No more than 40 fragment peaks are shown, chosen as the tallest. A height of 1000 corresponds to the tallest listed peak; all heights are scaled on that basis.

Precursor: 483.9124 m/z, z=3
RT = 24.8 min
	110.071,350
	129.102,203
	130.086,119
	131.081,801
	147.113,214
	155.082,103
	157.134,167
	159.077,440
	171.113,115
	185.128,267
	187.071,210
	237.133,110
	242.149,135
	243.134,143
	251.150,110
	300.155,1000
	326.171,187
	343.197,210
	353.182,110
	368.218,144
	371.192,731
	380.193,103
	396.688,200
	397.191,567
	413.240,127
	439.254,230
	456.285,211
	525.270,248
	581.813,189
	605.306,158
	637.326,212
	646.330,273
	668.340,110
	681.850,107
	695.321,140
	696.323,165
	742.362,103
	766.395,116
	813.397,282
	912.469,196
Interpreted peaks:
m/z 147.113: y1 +K
m/z 605.306: y5
m/z 742.362: y6 +H
m/z 813.397: y7 +A
m/z 912.469: y8 +V
m/z 525.270: y9 2+ +H
m/z 581.813: y10 2+ +L
m/z 646.330: y11 2+ +E
m/z 681.850: y12 2+ +A
m/z 159.077: b2 +SA
m/z 637.326: b6
m/z 129.102: y1-H2O
m/z 130.086: y1-NH3
m/z 131.081: a2
m/z 380.193: ELH internal
m/z 110.071: imm H
Peptide call: SAELHVAHWNSAK - very strong, 99%
Modified residues: none; Calculated mass: 1448.7161 Da; Error: -0.5 ppm; Explained intensity: 42%; Bonds covered: 9 of 12; Protein match: Carbonic anhydrase 1 (CA1, P00915); Protein positions: 116-128; Protein's organism: Homo sapiens; Measured neutral mass: 1448.715 Da; Order taken from the database: W9-A12

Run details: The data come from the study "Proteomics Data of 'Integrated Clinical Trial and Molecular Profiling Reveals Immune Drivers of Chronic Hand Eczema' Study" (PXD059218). The sample is from Homo sapiens. Conditions of this sample: material: skin. Peptides were generated by digestion with trypsin. Setup: Orbitrap Exploris 480, HCD.